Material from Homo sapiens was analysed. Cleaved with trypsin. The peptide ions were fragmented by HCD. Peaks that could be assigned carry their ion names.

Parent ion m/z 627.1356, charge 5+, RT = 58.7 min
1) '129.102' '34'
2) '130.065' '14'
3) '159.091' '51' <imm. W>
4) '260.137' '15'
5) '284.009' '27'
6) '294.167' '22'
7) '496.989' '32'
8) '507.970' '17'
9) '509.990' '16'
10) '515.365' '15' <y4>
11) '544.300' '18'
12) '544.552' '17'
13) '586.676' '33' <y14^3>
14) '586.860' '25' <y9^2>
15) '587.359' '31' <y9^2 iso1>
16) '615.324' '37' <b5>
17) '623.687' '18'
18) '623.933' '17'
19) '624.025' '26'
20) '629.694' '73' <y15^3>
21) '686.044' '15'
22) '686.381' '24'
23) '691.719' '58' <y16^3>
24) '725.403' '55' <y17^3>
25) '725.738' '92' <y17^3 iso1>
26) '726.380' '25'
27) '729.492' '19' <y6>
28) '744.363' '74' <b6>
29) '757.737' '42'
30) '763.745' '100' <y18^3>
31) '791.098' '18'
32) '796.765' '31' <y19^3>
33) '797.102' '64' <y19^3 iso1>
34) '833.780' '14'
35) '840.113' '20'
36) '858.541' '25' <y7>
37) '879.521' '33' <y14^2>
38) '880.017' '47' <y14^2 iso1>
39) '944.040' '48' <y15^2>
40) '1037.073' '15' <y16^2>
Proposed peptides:
* NSKWVEVDTWESLQKEWKETLKVLR, good, 90%
Chemical formula: C143H223N37O42
Calculated mass: 3130.6451 Da
Matched intensity: 68%
Cleavages seen: 11 of 24